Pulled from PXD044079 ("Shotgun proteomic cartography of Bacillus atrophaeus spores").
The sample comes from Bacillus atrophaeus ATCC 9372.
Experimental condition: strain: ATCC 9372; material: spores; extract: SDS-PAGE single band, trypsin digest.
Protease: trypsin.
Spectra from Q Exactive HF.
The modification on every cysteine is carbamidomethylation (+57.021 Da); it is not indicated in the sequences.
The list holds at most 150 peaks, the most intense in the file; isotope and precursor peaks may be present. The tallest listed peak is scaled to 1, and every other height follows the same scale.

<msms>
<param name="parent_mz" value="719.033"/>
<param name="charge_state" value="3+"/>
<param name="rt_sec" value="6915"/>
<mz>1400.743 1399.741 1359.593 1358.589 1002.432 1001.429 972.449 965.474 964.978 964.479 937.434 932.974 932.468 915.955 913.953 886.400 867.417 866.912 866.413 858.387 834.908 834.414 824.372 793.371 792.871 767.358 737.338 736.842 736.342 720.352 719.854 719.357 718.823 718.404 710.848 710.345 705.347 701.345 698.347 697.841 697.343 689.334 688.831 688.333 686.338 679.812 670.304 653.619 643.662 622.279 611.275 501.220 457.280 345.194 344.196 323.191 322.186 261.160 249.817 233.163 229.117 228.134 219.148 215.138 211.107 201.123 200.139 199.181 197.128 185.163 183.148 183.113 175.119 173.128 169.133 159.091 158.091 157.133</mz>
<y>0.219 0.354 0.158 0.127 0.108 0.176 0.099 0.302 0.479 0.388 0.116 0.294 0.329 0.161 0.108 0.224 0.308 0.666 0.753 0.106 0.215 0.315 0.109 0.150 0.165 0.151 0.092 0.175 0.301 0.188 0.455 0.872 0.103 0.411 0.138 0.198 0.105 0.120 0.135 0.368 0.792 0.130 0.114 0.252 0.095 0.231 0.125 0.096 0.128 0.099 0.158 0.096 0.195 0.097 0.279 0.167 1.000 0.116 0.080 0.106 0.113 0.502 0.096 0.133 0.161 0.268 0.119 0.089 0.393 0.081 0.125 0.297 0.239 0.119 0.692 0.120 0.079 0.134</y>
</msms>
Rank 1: LNPVFLLDEIDKM(+15.99)SSDFR (99%)
Modifications: oxidation on M13
Calculated monoisotopic mass: 2154.0667 Da
Bonds covered: 12 of 17
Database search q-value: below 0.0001
Protein: Lon protease (lon, A0ABM5LZH6)
Species: Bacillus atrophaeus
Fragment annotation:
y1-17	158.091
PV-28 internal	169.133
y1	175.119
PV internal	197.128
a2	200.139
LD-28 internal	201.123
b2-17	211.107
b2	228.134
LD internal	229.117
FL-28 internal	233.163
FL internal	261.160
y2	322.186
y2 M+1	323.191
PVF internal	344.196
PVFL internal	457.280
y8^2+	501.220
y5	611.275
y10^2+	622.279
y12^2+	736.342
y12^2+ M+1	736.842
y12^2+ M+2	737.338
y13^2+	792.871
y13^2+ M+1	793.371
y14-64^2+	834.414
y14^2+	866.413
y14^2+ M+1	866.912
y14^2+ M+2	867.417
y7	886.400
y15^2+	915.955
y8-64	937.434
y16^2+	964.479
y16^2+ M+1	964.978
y16^2+ M+2	965.474
y8	1001.429
y8 M+1	1002.432
y11	1358.589
y11 M+1	1359.593